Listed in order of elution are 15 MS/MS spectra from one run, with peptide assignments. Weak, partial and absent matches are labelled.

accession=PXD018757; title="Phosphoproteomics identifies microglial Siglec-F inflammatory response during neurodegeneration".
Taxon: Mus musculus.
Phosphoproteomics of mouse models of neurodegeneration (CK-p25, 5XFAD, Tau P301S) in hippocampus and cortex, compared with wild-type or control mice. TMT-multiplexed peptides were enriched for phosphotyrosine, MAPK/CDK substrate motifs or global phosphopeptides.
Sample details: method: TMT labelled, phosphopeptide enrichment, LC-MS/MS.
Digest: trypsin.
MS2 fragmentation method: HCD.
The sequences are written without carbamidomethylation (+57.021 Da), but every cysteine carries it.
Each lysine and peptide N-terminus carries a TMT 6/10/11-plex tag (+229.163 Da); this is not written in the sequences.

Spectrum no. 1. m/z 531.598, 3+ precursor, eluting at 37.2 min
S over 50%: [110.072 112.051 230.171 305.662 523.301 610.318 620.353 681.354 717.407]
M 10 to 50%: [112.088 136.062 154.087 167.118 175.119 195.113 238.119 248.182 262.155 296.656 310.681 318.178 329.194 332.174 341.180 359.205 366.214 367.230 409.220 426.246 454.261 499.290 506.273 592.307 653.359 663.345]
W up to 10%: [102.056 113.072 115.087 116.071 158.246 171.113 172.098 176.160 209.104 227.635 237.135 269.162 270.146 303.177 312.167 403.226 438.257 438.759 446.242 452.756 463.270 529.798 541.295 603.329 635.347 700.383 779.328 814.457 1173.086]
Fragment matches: {"H immonium": 110.072, "R-NH3 immonium": 112.088, "int. PP-CO": 167.118, "y1": 175.119, "int. PP": 195.113, "b2++": 227.635, "cleaved tag": 230.171, "y5++": 262.155, "b4-H3PO4++": 305.662, "y6++": 310.681, "y3-NH3": 312.167, "y3": 329.194, "b5-H3PO4++": 341.180, "y7++": 359.205, "b1": 367.230, "y4-NH3": 409.220, "y4": 426.246, "int. PPPPG": 446.242, "b2": 454.261, "y5-NH3": 506.273, "y5": 523.301, "b3": 541.295, "y6-NH3": 603.329, "b4-H3PO4": 610.318, "y6": 620.353, "b5-H3PO4": 681.354, "y7-NH3": 700.383, "y7": 717.407, "b5": 779.328, "y8": 814.457}
Putative peptide: HSSS[Phospho]APPPPPPGR (confidence 0.90) / HSS[Phospho]SAPPPPPPGR (confidence 0.05)
Localization is not certain.
Backbone bonds with an ion: 10 of 12
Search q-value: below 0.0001
Residues the ladder does not order: S4-A5, P11-G12

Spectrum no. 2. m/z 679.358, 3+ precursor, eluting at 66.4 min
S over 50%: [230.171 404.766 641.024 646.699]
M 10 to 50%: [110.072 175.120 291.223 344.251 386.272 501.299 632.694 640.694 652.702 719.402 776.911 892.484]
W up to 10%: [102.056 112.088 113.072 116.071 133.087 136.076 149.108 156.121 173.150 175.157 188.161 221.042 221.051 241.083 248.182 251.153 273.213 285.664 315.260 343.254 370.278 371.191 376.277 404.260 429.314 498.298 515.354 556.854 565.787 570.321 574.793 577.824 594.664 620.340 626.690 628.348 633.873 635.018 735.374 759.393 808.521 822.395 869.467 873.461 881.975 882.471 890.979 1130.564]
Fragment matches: {"R-NH3 immonium": 112.088, "Y immonium": 136.076, "y1": 175.120, "cleaved tag": 230.171, "b2++": 251.153, "b3-H3PO4++": 285.664, "b1": 386.272, "y4++": 404.766, "b2": 501.299, "y2-NH3": 515.354, "b9-H3PO4++": 565.787, "b3-H3PO4": 570.321, "y8++": 577.824, "y9++": 628.348, "precursor-H3PO4+++": 646.699, "y11-H3PO4++": 719.402, "y12-H3PO4++": 776.911, "y4": 808.521, "b9-H3PO4": 1130.564}
Putative peptide: RDS[Phospho]LTGSSDLYKR (confidence 0.98)
Backbone bonds with an ion: 6 of 12
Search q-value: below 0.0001
Residues the ladder does not order: S3-L4, G6-D9, L10-K12

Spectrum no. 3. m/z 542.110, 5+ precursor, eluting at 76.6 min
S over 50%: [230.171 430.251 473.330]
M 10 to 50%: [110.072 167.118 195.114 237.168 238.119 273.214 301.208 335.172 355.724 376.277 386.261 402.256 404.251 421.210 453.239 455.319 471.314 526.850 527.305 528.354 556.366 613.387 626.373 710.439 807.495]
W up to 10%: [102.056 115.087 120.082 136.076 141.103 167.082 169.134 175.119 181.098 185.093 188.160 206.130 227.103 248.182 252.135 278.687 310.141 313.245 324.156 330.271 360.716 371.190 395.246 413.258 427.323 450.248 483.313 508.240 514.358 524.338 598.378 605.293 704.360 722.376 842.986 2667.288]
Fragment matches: {"E immonium": 102.056, "int. PP-CO": 167.118, "int. PP": 195.114, "int. EP": 227.103, "cleaved tag": 230.171, "y2++": 237.168, "int. PPG": 252.135, "a1": 273.214, "y3-H3PO4++": 278.687, "b1": 301.208, "int. PPE": 324.156, "y5-H3PO4++": 355.724, "y1": 376.277, "a2": 402.256, "y6-H3PO4++": 404.251, "int. PPPE": 421.210, "b2": 430.251, "y6++": 453.239, "y2-H2O": 455.319, "y2": 473.330, "b3": 527.305, "y3-H3PO4": 556.366, "a4": 598.378, "y4-H3PO4": 613.387, "b4": 626.373, "y5-H3PO4": 710.439, "y6-H3PO4": 807.495, "b12-H2O++": 842.986}
Putative peptide: AEPVPKPPPETTVPPGT[Phospho]PK (confidence 0.99)
Backbone bonds with an ion: 7 of 18
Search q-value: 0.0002
Residues the ladder does not order: P5-V13, P14-T17

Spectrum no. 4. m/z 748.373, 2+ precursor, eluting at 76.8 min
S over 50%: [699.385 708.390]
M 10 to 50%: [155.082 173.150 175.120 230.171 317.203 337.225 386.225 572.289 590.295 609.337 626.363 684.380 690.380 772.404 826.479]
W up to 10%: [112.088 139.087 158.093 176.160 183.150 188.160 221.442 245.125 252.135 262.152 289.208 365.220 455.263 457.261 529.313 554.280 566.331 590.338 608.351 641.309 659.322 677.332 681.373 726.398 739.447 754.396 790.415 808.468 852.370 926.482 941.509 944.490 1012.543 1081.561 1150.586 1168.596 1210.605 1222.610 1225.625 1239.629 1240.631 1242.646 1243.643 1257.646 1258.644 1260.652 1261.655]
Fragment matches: {"R-NH3 immonium": 112.088, "int. PG": 155.082, "y1-NH3": 158.093, "y1": 175.120, "cleaved tag": 230.171, "y2-NH3": 245.125, "int. PGP": 252.135, "y2": 262.152, "a1": 289.208, "b1": 317.203, "int. LPGP": 365.220, "b2-H3PO4": 386.225, "y4-NH3": 455.263, "b3-H3PO4": 457.261, "y5": 529.313, "b4-H3PO4": 572.289, "y6-H2O": 608.351, "y6-NH3": 609.337, "y6": 626.363, "b5-H3PO4": 659.322, "precursor-H3PO4++": 699.385, "y7": 739.447, "b6-H3PO4": 772.404, "y8-H2O": 808.468, "y8": 826.479, "b6-H2O": 852.370, "b8-H3PO4": 926.482, "y9": 941.509, "y10": 1012.543, "y11-H3PO4": 1081.561}
Putative peptide: SS[Phospho]ADSLPGPISR (confidence 0.98)
Backbone bonds with an ion: 9 of 11
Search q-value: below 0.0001
Residues the ladder does not order: G8-I10

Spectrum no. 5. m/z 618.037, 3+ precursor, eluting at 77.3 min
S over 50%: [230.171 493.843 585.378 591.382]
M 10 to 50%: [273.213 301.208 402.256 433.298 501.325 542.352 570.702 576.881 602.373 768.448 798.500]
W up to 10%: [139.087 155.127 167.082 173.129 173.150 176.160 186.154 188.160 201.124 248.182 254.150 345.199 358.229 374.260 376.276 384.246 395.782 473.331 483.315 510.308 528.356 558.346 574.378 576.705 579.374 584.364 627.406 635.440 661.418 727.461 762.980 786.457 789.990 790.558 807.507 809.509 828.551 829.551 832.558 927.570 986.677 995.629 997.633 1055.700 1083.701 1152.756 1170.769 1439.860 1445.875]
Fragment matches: {"int. TV-CO": 173.129, "int. TV": 201.124, "cleaved tag": 230.171, "a1": 273.213, "b1": 301.208, "a2": 374.260, "y1": 376.276, "b2-H2O": 384.246, "y3++": 395.782, "b2": 402.256, "y2": 433.298, "a3": 473.331, "b3-H2O": 483.315, "y5++": 493.843, "b3": 501.325, "y6-H3PO4++": 528.356, "a4": 574.378, "y7-H3PO4++": 576.881, "b4-H2O": 584.364, "precursor-H3PO4+++": 585.378, "b4": 602.373, "y8-H3PO4++": 627.406, "b9-H3PO4++": 661.418, "y10-H3PO4++": 727.461, "b6-H3PO4": 768.448, "y3": 790.558, "y5": 986.677, "y6-H3PO4": 1055.700, "y7-H3PO4": 1152.756}
Putative peptide: ATVTPS[Phospho]PVKGK (confidence 0.99)
Backbone bonds with an ion: 8 of 10
Residues the ladder does not order: P5-S6, P7-V8

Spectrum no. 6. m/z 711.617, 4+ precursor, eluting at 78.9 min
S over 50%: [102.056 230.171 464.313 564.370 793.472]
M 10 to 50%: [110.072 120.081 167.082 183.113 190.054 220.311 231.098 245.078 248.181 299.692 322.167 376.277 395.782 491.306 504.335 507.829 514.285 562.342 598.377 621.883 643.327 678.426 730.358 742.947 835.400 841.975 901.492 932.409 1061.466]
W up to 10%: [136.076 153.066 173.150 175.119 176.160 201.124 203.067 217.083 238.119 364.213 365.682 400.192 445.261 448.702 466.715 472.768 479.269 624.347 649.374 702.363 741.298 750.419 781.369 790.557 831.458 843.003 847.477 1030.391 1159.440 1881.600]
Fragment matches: {"E immonium": 102.056, "H immonium": 110.072, "int. VT-H2O": 183.113, "int. VT": 201.124, "int. SD": 203.067, "int. ES": 217.083, "cleaved tag": 230.171, "int. TE": 231.098, "int. DE": 245.078, "y1": 376.277, "y3++": 395.782, "b2": 445.261, "y4++": 464.313, "y5++": 507.829, "b3-H3PO4": 514.285, "y11+++": 562.342, "y6++": 564.370, "y7++": 621.883, "b4-H3PO4": 643.327, "y8++": 678.426, "b5-H3PO4": 730.358, "b4": 741.298, "y9++": 742.947, "y3": 790.557, "y10++": 793.472, "y11++": 843.003, "b7": 1030.391, "b8-H3PO4": 1061.466, "b8": 1159.440}
Putative peptide: SQS[Phospho]ESSDEVTELDLSHGKK (confidence 0.95)
Backbone bonds with an ion: 13 of 18
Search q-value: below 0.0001
Residues the ladder does not order: S1-Q2, S3-E4, S5-D7, G17-K18

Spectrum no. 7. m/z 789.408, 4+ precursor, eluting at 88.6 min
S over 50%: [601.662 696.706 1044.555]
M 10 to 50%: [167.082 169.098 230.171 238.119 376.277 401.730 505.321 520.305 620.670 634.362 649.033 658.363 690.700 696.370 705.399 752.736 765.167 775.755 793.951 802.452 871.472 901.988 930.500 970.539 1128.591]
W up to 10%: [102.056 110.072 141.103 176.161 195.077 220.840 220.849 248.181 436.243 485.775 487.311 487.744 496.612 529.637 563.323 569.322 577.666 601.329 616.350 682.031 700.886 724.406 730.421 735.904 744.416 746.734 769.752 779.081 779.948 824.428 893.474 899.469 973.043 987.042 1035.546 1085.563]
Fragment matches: {"E immonium": 102.056, "cleaved tag": 230.171, "y1": 376.277, "y5++": 401.730, "y6-H3PO4++": 436.243, "y7-H3PO4++": 485.775, "y2-H2O": 487.311, "b7++": 487.744, "b10+++": 496.612, "y2": 505.321, "b11+++": 529.637, "b12+++": 563.323, "b13+++": 601.329, "y3-H2O": 616.350, "y3": 634.362, "b16+++": 696.370, "y4": 705.399, "b10-NH3++": 735.904, "b10++": 744.416, "b11++": 793.951, "y5": 802.452, "y6-H3PO4": 871.472, "y7-H3PO4": 970.539, "b16-NH3++": 1035.546, "y8-H3PO4": 1085.563}
Putative peptide: GSGREEEKGVVTNGLDVS[Phospho]PAEEK (confidence 0.90)
Backbone bonds with an ion: 11 of 22
Residues the ladder does not order: G1-E7, K8-V10, G14-D16, V17-S18

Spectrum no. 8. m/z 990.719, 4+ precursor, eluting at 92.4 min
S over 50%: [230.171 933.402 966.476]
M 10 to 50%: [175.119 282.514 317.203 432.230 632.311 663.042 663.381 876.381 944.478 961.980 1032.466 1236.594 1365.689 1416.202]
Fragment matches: {"y1": 175.119, "cleaved tag": 230.171, "b1": 317.203, "b2": 432.230, "b4": 632.311, "b6": 876.381, "b7": 933.402, "b8": 1032.466}
Putative peptide: SDAEEDGVTGSQDEEDS[Phospho]KPKAEEDEILNR (confidence 0.35) / SDAEEDGVTGS[Phospho]QDEEDSKPKAEEDEILNR (confidence 0.35) / SDAEEDGVT[Phospho]GSQDEEDSKPKAEEDEILNR (confidence 0.15)
Localization is not certain.

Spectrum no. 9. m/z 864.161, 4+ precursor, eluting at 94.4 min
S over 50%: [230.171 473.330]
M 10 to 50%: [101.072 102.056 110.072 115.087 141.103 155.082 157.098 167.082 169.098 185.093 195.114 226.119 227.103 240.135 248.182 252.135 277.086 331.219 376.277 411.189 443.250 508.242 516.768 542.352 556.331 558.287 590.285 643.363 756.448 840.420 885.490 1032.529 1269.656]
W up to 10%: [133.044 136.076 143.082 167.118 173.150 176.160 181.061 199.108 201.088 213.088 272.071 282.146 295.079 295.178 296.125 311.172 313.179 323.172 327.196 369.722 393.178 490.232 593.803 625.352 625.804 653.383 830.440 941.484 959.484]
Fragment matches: {"Q immonium": 101.072, "E immonium": 102.056, "C(cam) immonium": 133.044, "cleaved tag": 230.171, "int. PAA": 240.135, "int. SPP": 282.146, "int. PAAA": 311.172, "b1": 331.219, "y1": 376.277, "int. ESPP": 411.189, "y2": 473.330, "int. PPPSE": 508.242, "y3-H3PO4": 542.352, "b3": 556.331, "b4-H2O": 625.352, "b4": 643.363, "b5": 756.448, "y5-H3PO4": 830.440, "y14-H3PO4++": 840.420, "b6": 885.490, "y6-H3PO4": 959.484, "b7": 1032.529, "y10-H3PO4": 1269.656}
Putative peptide: TPQSLEM[Oxidation]M[Oxidation]AIESPPPSEPAAAECQS[Phospho]PK (confidence 0.99)
Backbone bonds with an ion: 8 of 26
Residues the ladder does not order: P2-Q3, M8-S25

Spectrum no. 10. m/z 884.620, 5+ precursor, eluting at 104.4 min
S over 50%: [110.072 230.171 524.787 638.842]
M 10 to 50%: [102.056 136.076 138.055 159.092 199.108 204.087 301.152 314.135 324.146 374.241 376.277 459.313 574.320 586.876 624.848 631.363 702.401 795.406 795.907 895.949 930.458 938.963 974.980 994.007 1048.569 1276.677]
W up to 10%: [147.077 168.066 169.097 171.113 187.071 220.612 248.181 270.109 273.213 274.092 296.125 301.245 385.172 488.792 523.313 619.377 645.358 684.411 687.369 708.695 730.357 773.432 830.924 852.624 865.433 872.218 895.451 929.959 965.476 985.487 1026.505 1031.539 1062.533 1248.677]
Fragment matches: {"E immonium": 102.056, "H immonium": 110.072, "W immonium": 159.092, "int. PT-CO": 171.113, "int. DA": 187.071, "int. PT": 199.108, "cleaved tag": 230.171, "int. PTD-H2O": 296.125, "int. PTD": 314.135, "int. WH": 324.146, "y1": 376.277, "int. PTDA": 385.172, "y2-CH4SO": 459.313, "y2": 523.313, "b7++": 524.787, "b8++": 574.320, "y4-CH4SO": 631.363, "b9++": 638.842, "b3-NH3": 645.358, "b10++": 687.369, "y5-CH4SO": 702.401, "b12++": 795.406, "b12++ iso1": 795.907, "b13++": 830.924, "b14++": 895.451, "b15-H3PO4++": 929.959, "b15-H3PO4++ iso1": 930.458, "b16-H3PO4++": 965.476, "y14-NH3++": 1026.505, "b7-NH3": 1031.539, "b7": 1048.569, "a9": 1248.677, "b9": 1276.677}
Putative peptide: REFITGDVEPTDAES[Phospho]AWHSENEEEDKLAGDM[Oxidation]K (confidence 0.60) / REFITGDVEPTDAESAWHS[Phospho]ENEEEDKLAGDM[Oxidation]K (confidence 0.30)
Localization is not certain.

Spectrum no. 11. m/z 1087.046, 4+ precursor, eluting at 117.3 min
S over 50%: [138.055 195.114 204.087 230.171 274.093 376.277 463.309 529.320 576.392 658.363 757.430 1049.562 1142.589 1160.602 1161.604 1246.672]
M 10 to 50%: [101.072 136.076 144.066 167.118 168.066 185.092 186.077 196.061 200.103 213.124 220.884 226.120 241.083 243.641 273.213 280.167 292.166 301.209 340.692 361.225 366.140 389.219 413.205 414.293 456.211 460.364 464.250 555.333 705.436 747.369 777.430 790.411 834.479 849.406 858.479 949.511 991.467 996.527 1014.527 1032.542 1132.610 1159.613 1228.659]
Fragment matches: {"Q immonium": 101.072, "int. PP-CO": 167.118, "int. PS": 185.092, "int. PP": 195.114, "int. AQ": 200.103, "int. QP": 226.120, "cleaved tag": 230.171, "a1": 273.213, "int. PPP": 292.166, "b1": 301.209, "y1": 376.277, "int. PPPP": 389.219, "int. PSLD": 413.205, "b2": 414.293, "int. PTQE": 456.211, "y2": 463.309, "b3": 529.320, "y3": 576.392, "b4": 658.363, "y4": 705.436, "b5": 757.430, "y5": 834.479, "b6": 858.479, "y6": 949.511, "b8-H2O": 1014.527, "b8": 1032.542, "a9": 1132.610, "b9-H2O": 1142.589, "b9": 1160.602, "b9 iso1": 1161.604, "y9-H2O": 1228.659, "y9": 1246.672}
Putative peptide: ALDEVTSSQPPPPPPPPPPTQEAQETT[Phospho]PSLDEELSK (confidence 0.55) / ALDEVTSSQPPPPPPPPPPTQEAQET[Phospho]TPSLDEELSK (confidence 0.15) / ALDEVTSSQPPPPPPPPPPT[Phospho]QEAQETTPSLDEELSK (confidence 0.15) / none of these (confidence 0.15)
Localization is not certain.

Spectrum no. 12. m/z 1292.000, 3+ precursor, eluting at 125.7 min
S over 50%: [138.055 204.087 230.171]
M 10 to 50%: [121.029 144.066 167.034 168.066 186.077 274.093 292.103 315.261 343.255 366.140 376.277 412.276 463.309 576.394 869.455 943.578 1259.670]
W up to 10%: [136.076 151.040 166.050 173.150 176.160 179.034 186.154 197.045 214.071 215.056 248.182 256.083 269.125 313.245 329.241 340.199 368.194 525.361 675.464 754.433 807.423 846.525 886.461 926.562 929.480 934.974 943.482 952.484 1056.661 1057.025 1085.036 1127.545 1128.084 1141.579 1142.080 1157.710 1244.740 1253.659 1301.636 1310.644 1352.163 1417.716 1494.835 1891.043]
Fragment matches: {"Y immonium": 136.076, "cleaved tag": 230.171, "int. PGN": 269.125, "a1": 315.261, "b1": 343.255, "int. PGNV": 368.194, "y1": 376.277, "b2-H3PO4": 412.276, "y2": 463.309, "b3-H3PO4": 525.361, "y3": 576.394, "y4": 675.464, "b5-H3PO4": 754.433, "b10-H3PO4++": 807.423, "y6": 846.525, "b6-H3PO4": 869.455, "b12-H3PO4++": 886.461, "y7-NH3": 926.562, "b13-H3PO4++": 943.482, "y7": 943.578, "y8": 1056.661, "b16-H3PO4++": 1085.036, "b8-H3PO4": 1127.545, "b17-H3PO4++": 1141.579, "b17-H3PO4++ iso1": 1142.080, "y9": 1157.710, "y10": 1244.740, "y12": 1494.835, "y16": 1891.043}
Putative peptide: IS[Phospho]LNDDEEEKGTNPEGLSYSTLPGNVISK (confidence 0.99)
Backbone bonds with an ion: 12 of 28
Residues the ladder does not order: S2-N13, P14-L17, S18-Y19, G24-N25

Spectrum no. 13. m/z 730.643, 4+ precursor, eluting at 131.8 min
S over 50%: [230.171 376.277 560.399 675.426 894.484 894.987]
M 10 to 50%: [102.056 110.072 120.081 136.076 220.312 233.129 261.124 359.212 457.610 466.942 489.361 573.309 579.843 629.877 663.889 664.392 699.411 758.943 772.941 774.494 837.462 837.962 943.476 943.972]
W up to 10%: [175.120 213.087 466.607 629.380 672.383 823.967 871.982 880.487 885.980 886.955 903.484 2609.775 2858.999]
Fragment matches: {"E immonium": 102.056, "F immonium": 120.081, "Y immonium": 136.076, "cleaved tag": 230.171, "int. PY-CO": 233.129, "int. PY": 261.124, "b1": 359.212, "y1": 376.277, "y2": 489.361, "y3": 560.399, "b3": 573.309, "b6++": 579.843, "b7++": 629.380, "b7++ iso1": 629.877, "b8-H3PO4++": 663.889, "b8-H3PO4++ iso1": 664.392, "b4": 672.383, "y4": 675.426, "b9-H3PO4++": 699.411, "b10-H3PO4++": 772.941, "y5": 774.494, "b11-H3PO4++": 837.462, "b11-H3PO4++ iso1": 837.962, "b12-H3PO4++": 894.484, "b12-H3PO4++ iso1": 894.987, "b12++": 943.476, "b12++ iso1": 943.972}
Putative peptide: EVDVEKVS[Phospho]AFENPYVDAIK (confidence 0.99)
Backbone bonds with an ion: 11 of 18
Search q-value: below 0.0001
Residues the ladder does not order: V2-D3, E5-K6, S8-N12, P13-Y14

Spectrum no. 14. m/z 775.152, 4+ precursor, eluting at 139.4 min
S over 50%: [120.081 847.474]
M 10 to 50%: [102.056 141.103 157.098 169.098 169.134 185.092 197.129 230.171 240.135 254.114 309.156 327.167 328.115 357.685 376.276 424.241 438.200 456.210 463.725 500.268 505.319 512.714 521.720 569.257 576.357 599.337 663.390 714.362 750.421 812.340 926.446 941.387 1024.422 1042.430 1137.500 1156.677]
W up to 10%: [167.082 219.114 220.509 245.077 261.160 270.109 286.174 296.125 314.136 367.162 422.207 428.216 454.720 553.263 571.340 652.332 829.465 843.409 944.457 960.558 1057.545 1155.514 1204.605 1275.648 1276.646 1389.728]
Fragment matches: {"E immonium": 102.056, "F immonium": 120.081, "int. PA-CO": 141.103, "int. PS-CO": 157.098, "int. PS-H2O": 167.082, "int. PA": 169.098, "int. PV-CO": 169.134, "int. PS": 185.092, "int. PV": 197.129, "int. FA": 219.114, "cleaved tag": 230.171, "int. PAA": 240.135, "int. DE": 245.077, "int. LF": 261.160, "int. SEP-H2O": 296.125, "int. SEP": 314.136, "int. PAAS": 327.167, "y1": 376.276, "y6++": 424.241, "int. PAASE": 456.210, "b4-H3PO4": 500.268, "y2": 505.319, "int. PAASEP": 553.263, "y3": 576.357, "b5-H3PO4": 599.337, "y4": 663.390, "b6-H3PO4": 714.362, "y5": 750.421, "b6": 812.340, "y6-H2O": 829.465, "b7-H3PO4": 843.409, "y6": 847.474, "b7": 941.387, "b8-H3PO4": 944.457, "y7": 960.558, "b8-H2O": 1024.422, "b8": 1042.430, "b9-H3PO4": 1057.545, "b9-H2O": 1137.500, "b9": 1155.514, "y9": 1156.677, "b10-H3PO4": 1204.605, "b11-H3PO4": 1275.648, "b11-H3PO4 iso1": 1276.646}
Putative peptide: GSGS[Phospho]VDETLFALPAASEPVIPSSAEK (confidence 0.65) / GS[Phospho]GSVDETLFALPAASEPVIPSSAEK (confidence 0.35)
Localization is not certain.

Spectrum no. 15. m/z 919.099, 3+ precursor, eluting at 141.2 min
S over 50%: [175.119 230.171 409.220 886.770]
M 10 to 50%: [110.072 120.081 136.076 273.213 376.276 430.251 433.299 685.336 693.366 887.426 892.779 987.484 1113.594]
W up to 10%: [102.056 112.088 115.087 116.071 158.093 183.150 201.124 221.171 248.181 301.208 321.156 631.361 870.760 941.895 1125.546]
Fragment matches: {"E immonium": 102.056, "R-NH3 immonium": 112.088, "Y immonium": 136.076, "y1-NH3": 158.093, "y1": 175.119, "cleaved tag": 230.171, "a1": 273.213, "b1": 301.208, "y2-NH3": 321.156, "y3": 409.220, "b2": 430.251, "b5-H3PO4": 685.336, "y7": 887.426, "y9": 1113.594}
Putative peptide: AES[Phospho]ADSLGSEDRDLLYSIDAYR (confidence 0.75) / AESADS[Phospho]LGSEDRDLLYSIDAYR (confidence 0.10) / none of these (confidence 0.15)
Localization is not certain.